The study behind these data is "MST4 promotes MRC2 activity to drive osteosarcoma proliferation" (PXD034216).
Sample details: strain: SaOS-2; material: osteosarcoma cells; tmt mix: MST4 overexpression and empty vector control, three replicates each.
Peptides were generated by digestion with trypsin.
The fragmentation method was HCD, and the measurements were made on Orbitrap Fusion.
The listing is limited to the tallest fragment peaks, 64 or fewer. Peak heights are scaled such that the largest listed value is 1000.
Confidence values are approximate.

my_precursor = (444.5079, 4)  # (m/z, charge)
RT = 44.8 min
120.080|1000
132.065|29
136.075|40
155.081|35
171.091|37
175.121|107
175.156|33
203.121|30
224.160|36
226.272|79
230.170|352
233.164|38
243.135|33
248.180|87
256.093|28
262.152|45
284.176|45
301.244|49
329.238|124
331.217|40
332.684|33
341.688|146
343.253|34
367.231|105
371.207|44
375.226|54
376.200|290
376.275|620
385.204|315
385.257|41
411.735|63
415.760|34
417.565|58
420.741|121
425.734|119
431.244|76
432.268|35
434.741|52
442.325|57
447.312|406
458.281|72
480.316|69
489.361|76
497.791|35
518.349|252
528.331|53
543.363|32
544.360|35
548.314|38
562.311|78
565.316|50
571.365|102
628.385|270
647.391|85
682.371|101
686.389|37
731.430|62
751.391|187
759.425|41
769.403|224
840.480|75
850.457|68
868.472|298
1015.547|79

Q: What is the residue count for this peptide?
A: Number of residues: 12.

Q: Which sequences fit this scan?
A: [+229.1629]-HISDSVFLEAAK[+229.1629]
Confidence in the match: 99%

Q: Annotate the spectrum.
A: 376.275 y_1 | 447.312 y_2 | 224.160 y_2^2 | 518.349 y_3 | 647.391 y_4 | 367.231 b_1 | 480.316 b_2 | 284.176 b_3^2 | 682.371 b_4 | 341.688 b_4^2 | 769.403 b_5 | 385.204 b_5^2 | 868.472 b_6 | 434.741 b_6^2 | 1015.547 b_7 | 332.684 b_4-H2O^2 | 751.391 b_5-H2O | 376.200 b_5-H2O^2 | 850.457 b_6-H2O | 425.734 b_6-H2O^2 | 840.480 a_6 | 243.135 int(LE) | 120.080 Imm-F | 230.170 cleaved tag

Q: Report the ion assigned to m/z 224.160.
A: m/z 224.160 represents y_2^2, namely the last 2 residues (AK), charge 2+.